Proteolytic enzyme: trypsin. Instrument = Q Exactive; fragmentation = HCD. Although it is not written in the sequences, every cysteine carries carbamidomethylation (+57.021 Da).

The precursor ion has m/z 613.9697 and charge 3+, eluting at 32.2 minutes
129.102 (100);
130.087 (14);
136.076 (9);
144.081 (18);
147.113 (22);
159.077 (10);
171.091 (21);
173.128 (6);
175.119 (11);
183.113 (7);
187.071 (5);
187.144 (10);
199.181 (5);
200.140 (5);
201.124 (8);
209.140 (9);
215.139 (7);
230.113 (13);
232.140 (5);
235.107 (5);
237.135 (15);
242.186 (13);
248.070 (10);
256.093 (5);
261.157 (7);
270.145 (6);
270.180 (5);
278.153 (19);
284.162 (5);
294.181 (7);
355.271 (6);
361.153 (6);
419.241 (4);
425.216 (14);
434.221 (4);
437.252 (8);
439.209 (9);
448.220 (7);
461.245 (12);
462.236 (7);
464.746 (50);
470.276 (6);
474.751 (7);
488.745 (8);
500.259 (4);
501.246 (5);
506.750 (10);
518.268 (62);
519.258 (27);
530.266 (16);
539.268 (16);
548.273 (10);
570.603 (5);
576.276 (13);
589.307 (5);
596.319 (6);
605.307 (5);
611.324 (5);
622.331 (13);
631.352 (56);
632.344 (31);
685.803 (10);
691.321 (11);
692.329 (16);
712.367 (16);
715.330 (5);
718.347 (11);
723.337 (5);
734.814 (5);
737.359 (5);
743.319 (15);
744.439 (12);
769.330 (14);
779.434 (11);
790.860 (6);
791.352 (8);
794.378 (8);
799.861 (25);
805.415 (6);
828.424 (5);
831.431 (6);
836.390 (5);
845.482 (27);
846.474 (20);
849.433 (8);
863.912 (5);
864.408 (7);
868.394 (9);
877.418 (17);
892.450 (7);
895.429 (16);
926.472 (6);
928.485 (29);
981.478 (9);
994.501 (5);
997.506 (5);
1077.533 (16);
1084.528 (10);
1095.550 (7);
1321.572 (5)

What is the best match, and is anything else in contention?
IKIDNEDYHTSFVMK - 99%

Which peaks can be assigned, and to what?
y1-H2O = 129.102, y13 2+ = 799.861, y1 = 147.113, y2 = 278.153, y6 = 712.367, y12 2+ = 743.319, y7 2+ = 425.216, y1-NH3 = 130.087, y14 3+ = 576.276, b2 = 242.186, y8 2+ = 506.750, y11 2+ = 685.803, immonium Y = 136.076, y7 = 849.433, y13-NH3 2+ = 791.352, y14 2+ M+1 = 864.408, b3 = 355.271, y13-H2O 2+ = 790.860, y5 = 611.324, y12-NH3 2+ = 734.814, b12-H2O 2+ = 723.337, b5-NH3 2+ = 284.162, y14 2+ = 863.912
Probable co-eluting peptide: HVTVGQDGTVTIIGTQGR (3+, m/z 613.66): y1 = 175.119, y2 = 232.140, b2 = 237.135, b4 = 437.252, y4 = 461.245, y5 = 518.268, b6 = 622.331, y6 = 631.352, b7 = 737.359, y7 = 744.439, b8 = 794.378, y8 = 845.482, b9 = 895.429, b10 = 994.501, b11 = 1095.550